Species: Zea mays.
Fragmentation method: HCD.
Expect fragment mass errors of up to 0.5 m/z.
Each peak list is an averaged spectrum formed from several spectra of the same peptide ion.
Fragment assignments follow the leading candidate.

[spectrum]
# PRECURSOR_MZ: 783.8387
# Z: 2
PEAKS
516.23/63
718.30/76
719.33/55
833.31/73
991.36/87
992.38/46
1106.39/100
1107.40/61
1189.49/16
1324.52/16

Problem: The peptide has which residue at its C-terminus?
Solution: Arginine, symbol R.

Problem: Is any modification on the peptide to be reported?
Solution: Yes, this peptide has oxidation on M4.

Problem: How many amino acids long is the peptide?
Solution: 14 amino acid residues.

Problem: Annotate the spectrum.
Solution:
ion	m/z
y4	516.23
y6 +SD	718.30
y7 +D	833.31
y9 +SA	991.36
y10 +D	1106.39
y12 +AM[Oxidation]	1324.52
y9 iso1	992.38
y10 iso1	1107.40

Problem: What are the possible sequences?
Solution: EIAM[Oxidation]DSADSDLNNR
Confidence: confident
Next best: n/a

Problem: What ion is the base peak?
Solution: m/z: 1106.39 | Ion: y10 | Description: the last 10 residues (DSADSDLNNR), charge 1+